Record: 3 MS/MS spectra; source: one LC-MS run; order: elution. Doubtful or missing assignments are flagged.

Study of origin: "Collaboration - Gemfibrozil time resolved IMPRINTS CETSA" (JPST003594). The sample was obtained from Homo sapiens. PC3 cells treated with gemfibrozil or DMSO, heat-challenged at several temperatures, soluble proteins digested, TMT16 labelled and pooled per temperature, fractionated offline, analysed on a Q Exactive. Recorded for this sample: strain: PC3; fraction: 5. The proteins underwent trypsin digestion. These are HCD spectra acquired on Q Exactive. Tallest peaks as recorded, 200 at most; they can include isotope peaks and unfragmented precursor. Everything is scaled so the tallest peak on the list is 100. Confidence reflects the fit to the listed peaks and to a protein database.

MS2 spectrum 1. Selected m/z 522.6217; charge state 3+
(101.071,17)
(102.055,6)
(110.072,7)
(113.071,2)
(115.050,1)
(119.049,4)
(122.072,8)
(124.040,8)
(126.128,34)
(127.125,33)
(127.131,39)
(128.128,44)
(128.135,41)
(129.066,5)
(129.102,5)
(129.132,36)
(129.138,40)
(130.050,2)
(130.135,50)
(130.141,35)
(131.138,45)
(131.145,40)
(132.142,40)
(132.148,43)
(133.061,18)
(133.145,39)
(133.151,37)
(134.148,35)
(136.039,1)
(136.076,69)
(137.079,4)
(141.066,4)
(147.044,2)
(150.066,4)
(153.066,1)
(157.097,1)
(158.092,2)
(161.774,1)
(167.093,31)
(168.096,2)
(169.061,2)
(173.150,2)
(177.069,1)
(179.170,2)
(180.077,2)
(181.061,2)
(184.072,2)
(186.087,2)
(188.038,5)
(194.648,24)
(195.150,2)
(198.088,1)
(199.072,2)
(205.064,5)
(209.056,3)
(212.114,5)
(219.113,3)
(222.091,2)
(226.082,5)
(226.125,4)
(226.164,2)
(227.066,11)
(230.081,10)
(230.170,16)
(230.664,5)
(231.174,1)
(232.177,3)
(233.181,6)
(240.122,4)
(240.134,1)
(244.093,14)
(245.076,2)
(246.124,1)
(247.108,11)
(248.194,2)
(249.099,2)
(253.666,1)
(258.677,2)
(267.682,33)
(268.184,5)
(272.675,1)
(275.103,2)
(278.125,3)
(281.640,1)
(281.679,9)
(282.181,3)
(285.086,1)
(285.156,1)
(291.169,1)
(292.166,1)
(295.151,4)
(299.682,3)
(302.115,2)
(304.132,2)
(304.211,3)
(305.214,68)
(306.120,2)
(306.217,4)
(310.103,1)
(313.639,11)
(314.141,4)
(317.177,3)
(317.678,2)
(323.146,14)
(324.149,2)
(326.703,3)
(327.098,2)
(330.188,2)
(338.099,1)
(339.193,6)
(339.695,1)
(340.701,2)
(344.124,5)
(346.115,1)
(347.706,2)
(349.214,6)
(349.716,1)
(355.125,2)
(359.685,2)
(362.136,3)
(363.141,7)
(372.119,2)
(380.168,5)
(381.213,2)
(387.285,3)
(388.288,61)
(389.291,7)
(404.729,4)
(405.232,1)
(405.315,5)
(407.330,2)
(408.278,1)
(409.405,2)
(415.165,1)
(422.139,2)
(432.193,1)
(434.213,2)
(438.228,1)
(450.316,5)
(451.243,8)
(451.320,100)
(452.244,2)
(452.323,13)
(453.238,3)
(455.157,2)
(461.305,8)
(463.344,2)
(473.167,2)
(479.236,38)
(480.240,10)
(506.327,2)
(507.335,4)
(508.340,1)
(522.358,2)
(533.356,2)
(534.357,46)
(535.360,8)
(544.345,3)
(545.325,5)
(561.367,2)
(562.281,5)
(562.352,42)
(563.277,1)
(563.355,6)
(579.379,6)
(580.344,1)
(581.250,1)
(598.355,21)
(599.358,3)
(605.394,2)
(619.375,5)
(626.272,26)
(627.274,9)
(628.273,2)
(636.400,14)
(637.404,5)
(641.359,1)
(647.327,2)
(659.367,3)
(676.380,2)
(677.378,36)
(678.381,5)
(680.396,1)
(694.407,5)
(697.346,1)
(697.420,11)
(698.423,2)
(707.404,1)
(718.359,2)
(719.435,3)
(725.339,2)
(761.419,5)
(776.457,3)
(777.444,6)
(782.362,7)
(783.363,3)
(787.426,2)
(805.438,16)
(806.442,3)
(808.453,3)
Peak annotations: 451.32 = y1 | 226.16 = y1^2 | 598.36 = y2 | 299.68 = y2^2 | 761.42 = y3 | 381.21 = y3^2 | 562.35 = b2 | 281.68 = b2^2 | 677.38 = b3 | 339.19 = b3^2 | 805.44 = b4 | 580.34 = y2-H2O | 267.68 = y2-CH4SO^2 | 291.17 = y2-NH3^2 | 697.42 = y3-CH4SO | 349.21 = y3-CH4SO^2 | 544.35 = b2-H2O | 545.33 = b2-NH3 | 272.68 = b2-H2O^2 | 659.37 = b3-H2O | 330.19 = b3-H2O^2 | 787.43 = b4-H2O | 405.32 = a1 | 534.36 = a2 | 777.44 = a4 | 101.07 = immonium Q | 102.06 = immonium E | 136.08 = immonium Y | 305.21 = tag ion | 126.13 = reporter ion | 127.13 = reporter ion | 127.13 = reporter ion | 128.13 = reporter ion | 128.14 = reporter ion | 129.13 = reporter ion | 129.14 = reporter ion | 130.14 = reporter ion | 130.14 = reporter ion | 131.14 = reporter ion | 131.15 = reporter ion | 132.14 = reporter ion | 132.15 = reporter ion | 133.15 = reporter ion | 133.15 = reporter ion | 134.15 = reporter ion | 137.08 = immonium Y 13C | 268.18 = y2-CH4SO^2 13C | 282.18 = b2^2 13C | 306.22 = tag ion 13C | 339.70 = b3^2 13C | 349.72 = y3-CH4SO^2 13C | 452.32 = y1 13C | 535.36 = a2 13C | 563.36 = b2 13C | 599.36 = y2 13C | 678.38 = b3 13C | 698.42 = y3-CH4SO 13C | 806.44 = b4 13C
Possible peptides:
* K[+304.2071]EDQYM[+15.9949]K[+304.2071] (0.35)
Observed mass: 1564.843 Da

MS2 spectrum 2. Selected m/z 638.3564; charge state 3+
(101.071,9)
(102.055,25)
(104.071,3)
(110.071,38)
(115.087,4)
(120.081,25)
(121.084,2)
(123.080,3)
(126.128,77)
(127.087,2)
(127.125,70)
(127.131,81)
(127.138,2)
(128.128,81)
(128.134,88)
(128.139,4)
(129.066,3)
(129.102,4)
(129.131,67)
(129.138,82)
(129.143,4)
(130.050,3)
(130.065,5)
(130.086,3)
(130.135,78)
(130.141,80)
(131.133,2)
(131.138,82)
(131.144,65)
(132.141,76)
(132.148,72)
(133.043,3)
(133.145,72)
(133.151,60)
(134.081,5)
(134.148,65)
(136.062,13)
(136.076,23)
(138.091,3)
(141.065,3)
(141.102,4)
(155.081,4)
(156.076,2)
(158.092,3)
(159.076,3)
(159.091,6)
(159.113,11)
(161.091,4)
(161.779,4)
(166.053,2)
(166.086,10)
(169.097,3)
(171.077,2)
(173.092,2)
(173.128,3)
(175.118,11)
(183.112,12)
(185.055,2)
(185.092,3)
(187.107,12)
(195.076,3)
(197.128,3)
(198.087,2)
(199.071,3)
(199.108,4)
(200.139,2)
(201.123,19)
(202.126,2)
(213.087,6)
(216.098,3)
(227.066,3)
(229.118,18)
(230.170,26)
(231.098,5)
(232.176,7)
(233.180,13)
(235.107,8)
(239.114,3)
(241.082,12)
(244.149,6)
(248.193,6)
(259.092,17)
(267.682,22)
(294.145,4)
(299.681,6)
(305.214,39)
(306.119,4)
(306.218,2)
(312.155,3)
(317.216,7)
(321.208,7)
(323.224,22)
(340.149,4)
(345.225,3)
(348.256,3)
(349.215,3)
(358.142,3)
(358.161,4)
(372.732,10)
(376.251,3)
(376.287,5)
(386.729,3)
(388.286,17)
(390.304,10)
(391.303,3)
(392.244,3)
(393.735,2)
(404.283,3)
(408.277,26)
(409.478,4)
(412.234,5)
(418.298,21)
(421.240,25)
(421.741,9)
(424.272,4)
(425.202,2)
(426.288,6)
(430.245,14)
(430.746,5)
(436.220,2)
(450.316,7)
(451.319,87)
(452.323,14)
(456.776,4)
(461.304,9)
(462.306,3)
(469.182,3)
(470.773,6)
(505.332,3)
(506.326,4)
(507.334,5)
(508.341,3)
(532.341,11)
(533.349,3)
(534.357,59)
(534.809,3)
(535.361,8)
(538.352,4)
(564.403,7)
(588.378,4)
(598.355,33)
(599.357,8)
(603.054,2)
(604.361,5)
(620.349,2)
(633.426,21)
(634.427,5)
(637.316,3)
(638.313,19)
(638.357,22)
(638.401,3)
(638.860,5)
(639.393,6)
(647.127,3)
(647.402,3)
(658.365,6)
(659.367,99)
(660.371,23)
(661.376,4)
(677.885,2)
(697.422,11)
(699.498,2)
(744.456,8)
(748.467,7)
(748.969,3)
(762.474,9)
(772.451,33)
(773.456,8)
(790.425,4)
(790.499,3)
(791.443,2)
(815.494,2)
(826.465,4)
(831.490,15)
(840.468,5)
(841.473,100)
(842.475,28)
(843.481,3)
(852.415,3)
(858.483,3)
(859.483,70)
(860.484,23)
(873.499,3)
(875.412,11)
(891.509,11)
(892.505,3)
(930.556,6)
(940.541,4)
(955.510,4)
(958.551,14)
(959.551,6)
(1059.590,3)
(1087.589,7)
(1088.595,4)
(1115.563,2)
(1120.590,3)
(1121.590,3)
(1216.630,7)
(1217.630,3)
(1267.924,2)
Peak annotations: 451.32 = y1 | 598.36 = y2 | 299.68 = y2^2 | 697.42 = y3 | 349.22 = y3^2 | 826.47 = y4 | 418.30 = b1 | 505.33 = b2 | 534.36 = y2-CH4SO | 267.68 = y2-CH4SO^2 | 633.43 = y3-CH4SO | 317.22 = y3-CH4SO^2 | 390.30 = a1 | 102.06 = immonium E | 110.07 = immonium H | 305.21 = tag ion | 126.13 = reporter ion | 127.13 = reporter ion | 127.13 = reporter ion | 127.14 = reporter ion | 128.13 = reporter ion | 128.13 = reporter ion | 128.14 = reporter ion | 129.13 = reporter ion | 129.14 = reporter ion | 129.14 = reporter ion | 130.14 = reporter ion | 130.14 = reporter ion | 131.13 = reporter ion | 131.14 = reporter ion | 131.14 = reporter ion | 132.14 = reporter ion | 132.15 = reporter ion | 133.15 = reporter ion | 133.15 = reporter ion | 134.15 = reporter ion | 306.22 = tag ion 13C | 391.30 = a1 13C | 452.32 = y1 13C | 535.36 = y2-CH4SO 13C | 599.36 = y2 13C | 634.43 = y3-CH4SO 13C
Possible peptides:
* [+304.2071]-ISSEAHREVM[+15.9949]K[+304.2071] selected as M+2 (0.90)
Chemical formula: C69[13C]14H141N19[15N]4O25S; Calculated monoisotopic mass: 1910.0541 Da; Bonds covered: 6 of 10; Observed mass: 1912.047 Da (M+2 peak)

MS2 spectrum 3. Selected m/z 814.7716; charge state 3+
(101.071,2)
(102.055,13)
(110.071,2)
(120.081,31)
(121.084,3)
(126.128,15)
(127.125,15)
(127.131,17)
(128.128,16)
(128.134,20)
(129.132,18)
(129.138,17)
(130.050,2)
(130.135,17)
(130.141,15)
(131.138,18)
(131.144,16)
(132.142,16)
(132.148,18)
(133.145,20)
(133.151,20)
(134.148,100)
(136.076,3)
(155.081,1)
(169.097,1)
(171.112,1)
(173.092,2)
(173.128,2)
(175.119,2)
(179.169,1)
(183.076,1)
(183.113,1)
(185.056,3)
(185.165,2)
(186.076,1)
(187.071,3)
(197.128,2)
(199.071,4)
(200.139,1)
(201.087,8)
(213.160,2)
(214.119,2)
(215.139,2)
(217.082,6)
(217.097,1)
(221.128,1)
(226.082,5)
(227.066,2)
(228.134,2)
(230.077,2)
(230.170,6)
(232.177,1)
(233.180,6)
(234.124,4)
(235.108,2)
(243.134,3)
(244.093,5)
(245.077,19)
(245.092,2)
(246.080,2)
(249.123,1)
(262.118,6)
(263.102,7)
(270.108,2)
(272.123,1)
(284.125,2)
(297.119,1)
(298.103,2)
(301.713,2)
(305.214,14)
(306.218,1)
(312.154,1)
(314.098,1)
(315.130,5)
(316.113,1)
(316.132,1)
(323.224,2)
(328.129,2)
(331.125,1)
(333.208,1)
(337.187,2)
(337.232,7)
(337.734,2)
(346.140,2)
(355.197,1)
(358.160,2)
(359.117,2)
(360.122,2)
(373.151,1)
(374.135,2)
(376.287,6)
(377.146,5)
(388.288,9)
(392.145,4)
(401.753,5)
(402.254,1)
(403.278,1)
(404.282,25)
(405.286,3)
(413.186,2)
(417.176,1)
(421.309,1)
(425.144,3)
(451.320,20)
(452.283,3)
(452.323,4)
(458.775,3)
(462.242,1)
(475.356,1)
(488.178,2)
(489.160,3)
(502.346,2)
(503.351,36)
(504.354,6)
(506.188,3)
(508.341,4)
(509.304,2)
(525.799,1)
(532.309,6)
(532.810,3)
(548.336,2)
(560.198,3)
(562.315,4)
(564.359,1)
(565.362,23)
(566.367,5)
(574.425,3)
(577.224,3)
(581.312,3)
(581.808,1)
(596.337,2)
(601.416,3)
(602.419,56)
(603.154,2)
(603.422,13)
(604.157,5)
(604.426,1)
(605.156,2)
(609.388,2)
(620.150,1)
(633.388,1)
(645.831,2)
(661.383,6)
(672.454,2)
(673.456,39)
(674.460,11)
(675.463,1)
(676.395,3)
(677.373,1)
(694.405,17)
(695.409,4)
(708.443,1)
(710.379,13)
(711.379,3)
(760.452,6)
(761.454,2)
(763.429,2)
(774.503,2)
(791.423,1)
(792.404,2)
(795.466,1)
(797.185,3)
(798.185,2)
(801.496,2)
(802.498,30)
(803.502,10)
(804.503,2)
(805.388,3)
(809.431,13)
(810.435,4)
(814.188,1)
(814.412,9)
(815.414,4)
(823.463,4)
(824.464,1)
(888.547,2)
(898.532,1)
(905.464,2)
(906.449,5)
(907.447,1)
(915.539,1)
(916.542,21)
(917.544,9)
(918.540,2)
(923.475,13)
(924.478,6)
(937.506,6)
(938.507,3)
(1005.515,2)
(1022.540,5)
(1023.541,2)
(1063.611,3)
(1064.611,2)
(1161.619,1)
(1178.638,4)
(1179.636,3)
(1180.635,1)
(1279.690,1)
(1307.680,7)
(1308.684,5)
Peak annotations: 451.32 = y1 | 565.36 = y2 | 694.41 = y3 | 809.43 = y4 | 923.48 = y5 | 462.24 = y5^2 | 1022.54 = y6 | 404.28 = b1 | 503.35 = b2 | 602.42 = b3 | 673.46 = b4 | 802.50 = b5 | 916.54 = b6 | 1063.61 = b7 | 1178.64 = b8 | 1307.68 = b9 | 548.34 = y2-NH3 | 676.40 = y3-H2O | 677.37 = y3-NH3 | 791.42 = y4-H2O | 792.40 = y4-NH3 | 905.46 = y5-H2O | 906.45 = y5-NH3 | 1005.52 = y6-NH3 | 898.53 = b6-H2O | 1161.62 = b8-NH3 | 376.29 = a1 | 475.36 = a2 | 574.43 = a3 | 774.50 = a5 | 888.55 = a6 | 1279.69 = a9 | 171.11 = internal VA | 173.09 = internal AE-CO | 183.08 = internal AE-H2O | 185.17 = internal IV-CO | 201.09 = internal AE | 213.16 = internal IV | 214.12 = internal VN | 215.14 = internal EI-CO | 217.08 = internal DE-CO | 226.08 = internal EN-H2O | 227.07 = internal DE-H2O | 230.08 = internal NN[+0.9840] | 234.12 = internal NF-CO | 235.11 = internal FD-CO | 243.13 = internal EI | 244.09 = internal EN | 245.08 = internal DE | 262.12 = internal NF | 263.10 = internal FD | 297.12 = internal AEN-H2O | 315.13 = internal AEN | 358.16 = internal DEI | 359.12 = internal NN[+0.9840]E | 374.14 = internal FDE-H2O | 377.15 = internal NFD | 392.15 = internal FDE | 506.19 = internal ENFD | 102.06 = immonium E | 120.08 = immonium F | 305.21 = tag ion | 126.13 = reporter ion | 127.13 = reporter ion | 127.13 = reporter ion | 128.13 = reporter ion | 128.13 = reporter ion | 129.13 = reporter ion | 129.14 = reporter ion | 130.14 = reporter ion | 130.14 = reporter ion | 131.14 = reporter ion | 131.14 = reporter ion | 132.14 = reporter ion | 132.15 = reporter ion | 133.15 = reporter ion | 133.15 = reporter ion | 134.15 = reporter ion | 121.08 = immonium F 13C | 246.08 = internal DE 13C | 306.22 = tag ion 13C | 316.13 = internal AEN 13C | 405.29 = b1 13C | 452.32 = y1 13C | 504.35 = b2 13C | 566.37 = y2 13C | 603.42 = b3 13C | 604.43 = b3 13C2 | 674.46 = b4 13C | 675.46 = b4 13C2 | 695.41 = y3 13C | 803.50 = b5 13C | 804.50 = b5 13C2 | 810.44 = y4 13C | 907.45 = y5-NH3 13C | 917.54 = b6 13C | 918.54 = b6 13C2 | 924.48 = y5 13C | 1023.54 = y6 13C | 1064.61 = b7 13C | 1179.64 = b8 13C | 1180.64 = b8 13C2 | 1308.68 = b9 13C
Possible peptides:
* [+304.2071]-VVVAENFDEIVNN[+0.9840]ENK[+304.2071] (0.99)
Chemical formula: C95[13C]14H174N22[15N]4O36; Calculated monoisotopic mass: 2441.2935 Da; Bonds covered: 15 of 15; Observed mass: 2441.293 Da